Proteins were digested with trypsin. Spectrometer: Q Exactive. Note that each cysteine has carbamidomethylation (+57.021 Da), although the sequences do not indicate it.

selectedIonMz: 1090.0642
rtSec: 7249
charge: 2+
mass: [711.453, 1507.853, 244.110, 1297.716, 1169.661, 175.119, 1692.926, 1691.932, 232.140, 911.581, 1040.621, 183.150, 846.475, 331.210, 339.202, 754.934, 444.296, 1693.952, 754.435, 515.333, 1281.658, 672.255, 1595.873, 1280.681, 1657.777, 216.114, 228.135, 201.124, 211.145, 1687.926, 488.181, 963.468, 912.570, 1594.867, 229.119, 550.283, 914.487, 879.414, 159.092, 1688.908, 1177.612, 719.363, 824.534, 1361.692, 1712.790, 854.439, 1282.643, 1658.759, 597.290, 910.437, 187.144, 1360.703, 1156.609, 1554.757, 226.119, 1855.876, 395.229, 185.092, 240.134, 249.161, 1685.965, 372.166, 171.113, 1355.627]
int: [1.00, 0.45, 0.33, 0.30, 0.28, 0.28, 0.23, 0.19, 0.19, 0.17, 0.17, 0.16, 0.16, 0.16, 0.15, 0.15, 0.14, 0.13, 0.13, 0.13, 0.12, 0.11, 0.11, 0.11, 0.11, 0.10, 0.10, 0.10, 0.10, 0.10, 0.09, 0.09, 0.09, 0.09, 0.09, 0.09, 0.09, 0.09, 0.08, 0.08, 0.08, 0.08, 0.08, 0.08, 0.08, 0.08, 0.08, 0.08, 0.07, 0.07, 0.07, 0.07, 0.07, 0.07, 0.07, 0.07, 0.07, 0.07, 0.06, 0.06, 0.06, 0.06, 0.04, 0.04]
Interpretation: GWEN[Deamidated]PSPIQEESIPVALVGR
Confidence: 0.95
Theoretical neutral mass: 2178.0957 Da; Precursor error: +8.3 ppm; Share of listed intensity explained: 71%; Observed mass: 2178.114 Da; Order not shown by the fragments: G1-W2, E3-N4, P7-I8, P14-V15
Ion assignments:
m/z 175.119: y1 +R
m/z 232.140: y2 +G
m/z 331.210: y3 +V
m/z 444.296: y4 +L
m/z 515.333: y5 +A
m/z 711.453: y7 +PV
m/z 824.534: y8 +I
m/z 911.581: y9 +S
m/z 1040.621: y10 +E
m/z 1169.661: y11 +E
m/z 1297.716: y12 +Q
m/z 1507.853: y14 +PI
m/z 754.435: y14++
m/z 1594.867: y15 +S
m/z 1691.932: y16 +P
m/z 846.475: y16++
m/z 244.110: b2 +GW
m/z 488.181: b4 +EN[Deamidated]
m/z 672.255: b6 +PS
m/z 1280.681: y12-NH3
m/z 216.114: a2
m/z 171.113: internal VA
m/z 183.150: internal PI-CO
m/z 185.092: internal PS
m/z 201.124: internal SI
m/z 211.145: internal PI
m/z 339.202: internal PIQ
m/z 395.229: internal PSPI
m/z 597.290: internal PIQEE
m/z 159.092: immonium W
m/z 754.934: y14++ 13C
m/z 1595.873: y15 13C
m/z 1692.926: y16 13C